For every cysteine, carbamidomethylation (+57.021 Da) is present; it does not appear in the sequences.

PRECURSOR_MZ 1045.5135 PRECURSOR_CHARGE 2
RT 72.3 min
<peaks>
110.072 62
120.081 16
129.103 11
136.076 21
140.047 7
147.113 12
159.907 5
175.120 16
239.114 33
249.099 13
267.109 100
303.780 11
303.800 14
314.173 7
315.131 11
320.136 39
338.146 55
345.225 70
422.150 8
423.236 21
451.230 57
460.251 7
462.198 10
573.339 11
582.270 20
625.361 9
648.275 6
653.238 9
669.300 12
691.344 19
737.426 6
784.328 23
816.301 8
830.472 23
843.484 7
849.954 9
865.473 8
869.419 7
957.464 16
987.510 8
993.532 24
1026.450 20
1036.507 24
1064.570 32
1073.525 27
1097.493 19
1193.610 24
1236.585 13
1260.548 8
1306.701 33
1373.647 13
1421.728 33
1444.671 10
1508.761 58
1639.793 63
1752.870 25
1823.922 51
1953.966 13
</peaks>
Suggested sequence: HEAIMSDLEAYGTVIDGLR (prob. 99%)
PTMs: none; Chemical formula: C90H144N24O31S; Theoretical neutral mass: 2089.0150 Da; Backbone bonds with an ion: 14 of 18; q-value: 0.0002; Protein match: Spectrin alpha chain, non-erythrocytic 1-like (LOC116308157, A0A6P8J9G7); Location: 935-953; Stretches of unproven order: H1-E2, G12-V14, G17-L18
Fragment matches:
  267.109 b2
  345.225 y3
  1639.793 y15
  110.072 imm. H
  1508.761 y14
  451.230 b4
  338.146 b3
  1823.922 y17
  320.136 b3-H2O
  1421.728 y13
  239.114 a2
  1306.701 y12
  1064.570 y10
  1752.870 y16
  993.532 y9
  1193.610 y11
  1036.507 precursor-H2O++
  784.328 b7
  830.472 y8
  423.236 a4
  136.076 imm. Y
  582.270 b5
  1026.450 b9
  1097.493 b10
  175.120 y1
  249.099 b2-H2O
  669.300 b6
  573.339 y5
  1260.548 b11
  314.173 int(EAI)
  460.251 y4

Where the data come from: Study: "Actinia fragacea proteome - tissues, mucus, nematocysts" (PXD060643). The sample material stems from Actinia fragacea. The sample: extract: SDT buffer protein extract, trypsin digest. Digested with trypsin. Run on Q Exactive HF, fragmented with HCD.